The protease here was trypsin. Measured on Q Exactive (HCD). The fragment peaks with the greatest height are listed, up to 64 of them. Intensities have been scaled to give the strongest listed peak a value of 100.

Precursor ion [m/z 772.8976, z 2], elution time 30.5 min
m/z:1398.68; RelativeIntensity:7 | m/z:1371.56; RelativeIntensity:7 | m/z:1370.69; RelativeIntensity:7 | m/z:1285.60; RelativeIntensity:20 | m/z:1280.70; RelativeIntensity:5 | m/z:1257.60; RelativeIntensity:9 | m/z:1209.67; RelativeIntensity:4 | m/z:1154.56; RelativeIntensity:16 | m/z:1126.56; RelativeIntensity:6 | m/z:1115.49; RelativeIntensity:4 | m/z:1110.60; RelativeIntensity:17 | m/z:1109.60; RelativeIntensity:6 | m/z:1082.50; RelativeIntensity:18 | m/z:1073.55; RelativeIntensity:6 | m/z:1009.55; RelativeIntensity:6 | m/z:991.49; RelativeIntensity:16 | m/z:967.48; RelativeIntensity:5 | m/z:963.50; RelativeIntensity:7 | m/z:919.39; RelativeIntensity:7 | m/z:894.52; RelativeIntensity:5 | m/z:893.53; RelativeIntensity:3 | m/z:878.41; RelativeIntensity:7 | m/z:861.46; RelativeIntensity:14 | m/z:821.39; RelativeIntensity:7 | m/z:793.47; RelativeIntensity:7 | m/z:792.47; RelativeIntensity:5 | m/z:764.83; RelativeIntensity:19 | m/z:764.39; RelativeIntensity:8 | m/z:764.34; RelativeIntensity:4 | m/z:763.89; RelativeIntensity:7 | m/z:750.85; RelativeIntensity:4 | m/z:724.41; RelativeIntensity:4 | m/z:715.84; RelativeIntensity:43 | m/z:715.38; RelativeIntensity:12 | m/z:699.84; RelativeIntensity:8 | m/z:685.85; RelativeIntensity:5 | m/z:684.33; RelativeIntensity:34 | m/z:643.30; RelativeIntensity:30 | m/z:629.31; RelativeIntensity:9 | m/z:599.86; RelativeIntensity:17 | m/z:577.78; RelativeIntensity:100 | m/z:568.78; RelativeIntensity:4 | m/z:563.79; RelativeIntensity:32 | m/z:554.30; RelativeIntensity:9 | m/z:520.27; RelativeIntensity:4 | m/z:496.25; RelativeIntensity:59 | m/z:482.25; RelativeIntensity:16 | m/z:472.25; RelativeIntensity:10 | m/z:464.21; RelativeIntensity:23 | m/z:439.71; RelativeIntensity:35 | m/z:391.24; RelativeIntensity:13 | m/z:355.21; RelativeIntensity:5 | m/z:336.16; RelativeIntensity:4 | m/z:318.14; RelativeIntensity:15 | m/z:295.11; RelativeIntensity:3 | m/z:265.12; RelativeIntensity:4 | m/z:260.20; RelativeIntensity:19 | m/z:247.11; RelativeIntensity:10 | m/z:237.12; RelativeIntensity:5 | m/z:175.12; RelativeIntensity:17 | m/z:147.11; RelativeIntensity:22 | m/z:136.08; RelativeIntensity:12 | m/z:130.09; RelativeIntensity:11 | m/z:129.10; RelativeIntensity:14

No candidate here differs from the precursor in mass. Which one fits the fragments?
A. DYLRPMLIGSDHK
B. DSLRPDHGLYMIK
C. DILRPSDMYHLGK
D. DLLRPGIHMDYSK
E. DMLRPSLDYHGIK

Answer: B, DSLRPDHGLYMIK. For the b and y ions, the match counts are 4 for A, 21 for B, 4 for C, 4 for D and 7 for E.

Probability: 0.99
Matched peaks:
mz,ion
129.10,y1-H2O+
130.09,y1-NH3+
136.08,imm(Y)
147.11,y1+
260.20,y2+
295.11,int. YM
391.24,y3+
439.71,b8++
472.25,b4+
496.25,b9++
554.30,y4+
568.78,b10-H2O++
577.78,b10++
643.30,b11++
684.33,b6+
699.84,b12++
715.38,y12++
724.41,y6+
763.89,precursor-H2O++
764.39,precursor-NH3++
821.39,b7+
861.46,y7+
878.41,b8+
963.50,a9+
991.49,b9+
1073.55,y9+
1126.56,a10+
1154.56,b10+
1257.60,a11+
1285.60,b11+
1370.69,a12+
1398.68,b12+
Looks chimeric with: DGGALGRGPWDSSDR [z=2] - y1+ 175.12, y4+ 464.21, y8+ 919.39, b10+ 967.48, b11+ 1082.50